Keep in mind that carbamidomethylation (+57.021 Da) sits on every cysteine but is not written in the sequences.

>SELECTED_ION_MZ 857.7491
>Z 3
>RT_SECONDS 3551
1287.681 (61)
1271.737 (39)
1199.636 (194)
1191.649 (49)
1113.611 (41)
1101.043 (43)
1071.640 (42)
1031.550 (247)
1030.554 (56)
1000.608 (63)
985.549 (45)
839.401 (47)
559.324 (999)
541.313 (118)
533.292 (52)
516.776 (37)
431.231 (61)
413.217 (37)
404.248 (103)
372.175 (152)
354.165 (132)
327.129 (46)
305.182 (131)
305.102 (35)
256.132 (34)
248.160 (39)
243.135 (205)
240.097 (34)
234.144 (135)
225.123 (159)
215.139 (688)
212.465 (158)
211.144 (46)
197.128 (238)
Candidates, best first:
1) EIELEDKFENM[+15.9949]GAQM[+15.9949]LKEVASK [0.90]
Formula: C109H179N27O40S2; Calculated mass: 2570.2244 Da; Mass error: +0.4 ppm; Bond coverage: 6 of 21; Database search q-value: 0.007; Precursor neutral mass: 2570.225 Da; Order not fixed by the main ion series: E1-I2, L4-K17, S21-K22
Fragment assignments:
215.14 a2
1031.55 y9-18
243.14 b2
225.12 b2-18
372.18 b3
234.14 y2
354.17 b3-18
305.18 y3
404.25 y4
533.29 y5
516.78 y9-17^2+

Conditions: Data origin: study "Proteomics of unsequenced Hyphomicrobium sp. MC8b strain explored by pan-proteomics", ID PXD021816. The sample was sourced from Hyphomicrobium sp. MC8b. Conditions of this sample: strain: MC8b; material: cells; medium: mineral minimal medium; time: exponential phase; genome: PRJEB40967. Enzymatic digestion was performed using trypsin. MS/MS acquired on Q Exactive HF.